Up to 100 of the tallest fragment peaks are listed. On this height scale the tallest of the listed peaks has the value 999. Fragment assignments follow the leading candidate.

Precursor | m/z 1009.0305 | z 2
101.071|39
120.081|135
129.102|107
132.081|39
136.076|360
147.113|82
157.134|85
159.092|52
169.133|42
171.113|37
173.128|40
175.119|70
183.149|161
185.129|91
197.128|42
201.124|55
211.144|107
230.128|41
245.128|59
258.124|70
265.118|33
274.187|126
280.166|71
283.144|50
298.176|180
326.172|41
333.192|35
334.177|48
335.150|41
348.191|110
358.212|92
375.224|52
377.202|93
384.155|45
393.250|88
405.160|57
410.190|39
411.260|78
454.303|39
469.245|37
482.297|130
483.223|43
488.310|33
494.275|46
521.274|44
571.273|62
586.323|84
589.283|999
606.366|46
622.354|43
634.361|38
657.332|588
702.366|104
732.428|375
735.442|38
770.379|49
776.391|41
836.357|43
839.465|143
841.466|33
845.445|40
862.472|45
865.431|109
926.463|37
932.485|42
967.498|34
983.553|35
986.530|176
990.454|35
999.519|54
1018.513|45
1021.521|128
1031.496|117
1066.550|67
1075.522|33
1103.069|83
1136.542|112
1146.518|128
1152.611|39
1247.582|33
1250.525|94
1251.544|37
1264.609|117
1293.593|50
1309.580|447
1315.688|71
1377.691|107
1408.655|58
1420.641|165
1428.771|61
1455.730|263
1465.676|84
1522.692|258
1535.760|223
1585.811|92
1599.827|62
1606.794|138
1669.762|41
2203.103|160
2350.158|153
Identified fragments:
101.07  imm. Q
129.10  y1-H2O
136.08  imm. Y
147.11  y1
183.15  a2
211.14  b2
280.17  b3-H2O
298.18  b3
326.17  int. IPD
377.20  y3
393.25  b4-H2O
411.26  b4
454.30  a5
482.30  b5
571.27  y5-H2O
589.28  y5
622.35  b7-H2O
702.37  y6
735.44  b8-H2O
865.43  y7
1021.52  y9
1136.54  y10
1247.58  y11-NH3
1264.61  y11
1315.69  b13
1377.69  y12
1428.77  b14
1535.76  y14
1606.79  y15
Ranked matches: {"PLSLAGTLQDGVYIPDTEK": 0.99}
Mods: none | Elemental formula: C90H145N21O31 | Theoretical neutral mass: 2016.0415 Da | Share of listed intensity explained: 39% | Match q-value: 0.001 | Protein match: Chlorophyll a-b binding protein, chloroplastic (LOC104221518, A0A1U7W9G7) | Precursor neutral mass: 2016.046 Da | Order not shown by the fragments: P1-L2, G6-T7, G11-V12, P15-D16, T17-E18

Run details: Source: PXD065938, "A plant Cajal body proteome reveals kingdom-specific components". The analysed material came from Nicotiana benthamiana. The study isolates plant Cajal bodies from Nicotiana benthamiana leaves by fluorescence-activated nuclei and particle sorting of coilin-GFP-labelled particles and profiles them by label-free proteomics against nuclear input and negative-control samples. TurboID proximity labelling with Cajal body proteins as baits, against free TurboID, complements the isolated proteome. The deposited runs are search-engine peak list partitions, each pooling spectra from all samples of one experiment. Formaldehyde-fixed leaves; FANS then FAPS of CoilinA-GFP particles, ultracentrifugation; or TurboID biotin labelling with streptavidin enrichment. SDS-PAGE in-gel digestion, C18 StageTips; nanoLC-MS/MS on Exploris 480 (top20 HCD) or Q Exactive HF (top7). Recorded for this sample: material: leaf nuclear fractions and isolated Cajal bodies; extract: fluorescence-activated sorted nuclei and particles, crosslink reversed; method: label-free, Orbitrap Exploris 480, top20 HCD; pooled peak list. The enzyme used for digestion was trypsin. Processing: isotope clusters collapsed and converted to charge 1; other peaks left as measured.